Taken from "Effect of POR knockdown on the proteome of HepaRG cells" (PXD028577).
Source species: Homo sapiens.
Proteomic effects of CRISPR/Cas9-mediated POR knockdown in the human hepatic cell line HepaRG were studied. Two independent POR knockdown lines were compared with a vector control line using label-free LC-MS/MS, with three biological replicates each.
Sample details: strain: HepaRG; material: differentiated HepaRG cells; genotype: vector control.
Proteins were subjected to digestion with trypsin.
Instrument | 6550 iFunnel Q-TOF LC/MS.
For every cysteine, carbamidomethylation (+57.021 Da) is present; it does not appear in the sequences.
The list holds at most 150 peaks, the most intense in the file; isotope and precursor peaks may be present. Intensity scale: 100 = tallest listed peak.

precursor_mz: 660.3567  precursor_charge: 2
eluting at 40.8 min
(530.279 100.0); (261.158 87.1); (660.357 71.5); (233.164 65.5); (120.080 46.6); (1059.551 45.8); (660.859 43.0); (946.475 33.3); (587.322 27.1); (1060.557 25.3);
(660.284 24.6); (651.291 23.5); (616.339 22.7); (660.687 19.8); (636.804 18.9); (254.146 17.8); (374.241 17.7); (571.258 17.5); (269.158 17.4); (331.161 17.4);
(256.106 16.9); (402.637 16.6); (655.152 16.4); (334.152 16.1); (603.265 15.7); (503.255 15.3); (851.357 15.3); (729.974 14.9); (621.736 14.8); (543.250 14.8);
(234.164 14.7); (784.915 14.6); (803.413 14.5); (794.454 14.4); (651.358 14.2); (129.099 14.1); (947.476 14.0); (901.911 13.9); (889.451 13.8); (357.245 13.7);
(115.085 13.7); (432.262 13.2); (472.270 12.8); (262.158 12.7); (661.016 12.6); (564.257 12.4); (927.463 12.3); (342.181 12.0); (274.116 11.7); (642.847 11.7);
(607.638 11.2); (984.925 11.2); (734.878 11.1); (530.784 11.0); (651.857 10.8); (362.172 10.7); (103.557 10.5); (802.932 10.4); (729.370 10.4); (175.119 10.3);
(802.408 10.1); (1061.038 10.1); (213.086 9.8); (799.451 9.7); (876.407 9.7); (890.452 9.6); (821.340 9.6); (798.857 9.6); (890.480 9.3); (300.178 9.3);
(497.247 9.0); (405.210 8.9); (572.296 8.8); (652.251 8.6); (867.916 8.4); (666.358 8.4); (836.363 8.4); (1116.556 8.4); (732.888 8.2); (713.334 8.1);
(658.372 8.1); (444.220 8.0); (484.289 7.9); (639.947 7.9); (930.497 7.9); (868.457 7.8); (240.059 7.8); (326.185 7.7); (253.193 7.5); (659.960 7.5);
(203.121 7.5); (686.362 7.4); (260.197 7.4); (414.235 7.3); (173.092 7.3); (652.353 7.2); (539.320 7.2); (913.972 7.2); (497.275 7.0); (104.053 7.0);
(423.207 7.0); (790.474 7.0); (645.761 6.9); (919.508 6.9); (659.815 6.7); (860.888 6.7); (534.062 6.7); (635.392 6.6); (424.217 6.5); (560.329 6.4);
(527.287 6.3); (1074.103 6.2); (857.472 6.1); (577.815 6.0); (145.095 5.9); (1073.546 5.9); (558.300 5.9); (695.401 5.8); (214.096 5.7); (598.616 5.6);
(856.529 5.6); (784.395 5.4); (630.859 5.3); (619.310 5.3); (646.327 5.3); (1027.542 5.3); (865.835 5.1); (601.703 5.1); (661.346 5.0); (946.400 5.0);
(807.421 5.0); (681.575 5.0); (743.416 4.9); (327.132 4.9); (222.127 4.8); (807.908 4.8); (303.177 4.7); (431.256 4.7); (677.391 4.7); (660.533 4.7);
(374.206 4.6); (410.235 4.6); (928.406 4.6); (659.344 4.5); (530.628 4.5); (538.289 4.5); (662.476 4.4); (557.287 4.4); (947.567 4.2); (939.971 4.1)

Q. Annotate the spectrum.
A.
ion	m/z
y1	175.119
y4	503.255
y5	616.339
y6	802.408
y7	889.451
y8	946.475
y9	1059.551
y9(2+)	530.279
b2	261.158
b3	374.241
y10-H2O(2+)	577.815
b6-H2O	686.362
b7-H2O	799.451
a2	233.164
prec(2+)	660.357
LGSW internal	444.220
immonium F	120.080
a2 iso1	234.164
y9(2+) iso1	530.784
prec(2+) iso1	660.859
y7 iso1	890.452
y8 iso1	947.476
y9 iso1	1060.557

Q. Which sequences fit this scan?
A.
1. FLLGSWLEQAR, probability 99%

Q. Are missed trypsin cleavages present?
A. No missed cleavages.

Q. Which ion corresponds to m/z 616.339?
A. The annotation at m/z 616.339 is y5, which stands for the last 5 residues (LEQAR), charge 1+.

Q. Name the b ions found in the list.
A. b2 and b3.

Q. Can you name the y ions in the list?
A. y1, y4, y5, y6, y7, y8 and y9.